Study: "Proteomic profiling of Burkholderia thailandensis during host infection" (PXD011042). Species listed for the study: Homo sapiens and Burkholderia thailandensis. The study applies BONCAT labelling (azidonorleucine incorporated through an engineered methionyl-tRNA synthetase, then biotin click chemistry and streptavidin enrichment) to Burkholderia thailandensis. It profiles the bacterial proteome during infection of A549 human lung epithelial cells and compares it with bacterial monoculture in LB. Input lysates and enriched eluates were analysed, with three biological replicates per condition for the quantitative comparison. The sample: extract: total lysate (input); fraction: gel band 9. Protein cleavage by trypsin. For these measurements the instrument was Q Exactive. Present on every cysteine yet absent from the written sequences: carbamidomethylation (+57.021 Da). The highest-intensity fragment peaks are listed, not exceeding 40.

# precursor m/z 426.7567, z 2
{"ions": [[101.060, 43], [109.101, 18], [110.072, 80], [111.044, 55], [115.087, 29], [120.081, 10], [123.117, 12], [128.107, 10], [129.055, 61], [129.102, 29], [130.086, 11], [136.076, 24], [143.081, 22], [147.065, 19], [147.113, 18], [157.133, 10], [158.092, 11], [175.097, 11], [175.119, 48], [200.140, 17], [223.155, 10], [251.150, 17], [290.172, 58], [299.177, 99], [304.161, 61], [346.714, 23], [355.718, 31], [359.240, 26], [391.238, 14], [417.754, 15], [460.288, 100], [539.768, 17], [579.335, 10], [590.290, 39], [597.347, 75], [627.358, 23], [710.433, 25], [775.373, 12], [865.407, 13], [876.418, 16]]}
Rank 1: AALHTALR
Conf.: almost certain, 99%
Close rivals: none in contention
Modifications: none
Formula: C37H65N13O10
Theoretical neutral mass: 851.4977 Da
Share of listed intensity explained: 57%
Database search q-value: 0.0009
Neutral mass: 851.499 Da
Residues whose order the peaks leave open: A6-L7
Labelled peaks: 110.072 -> Imm-H | 115.087 -> a2 | 143.081 -> b2 | 158.092 -> y1-NH3 | 175.119 -> y1 | 223.155 -> internal-LH-CO | 251.150 -> internal-LH | 290.172 -> y5-H2O^2 | 299.177 -> y5^2 | 346.714 -> y6-H2O^2 | 355.718 -> y6^2 | 359.240 -> y3 | 391.238 -> y7^2 | 417.754 -> precursor-H2O^2 | 460.288 -> y4 | 579.335 -> y5-H2O | 597.347 -> y5 | 710.433 -> y6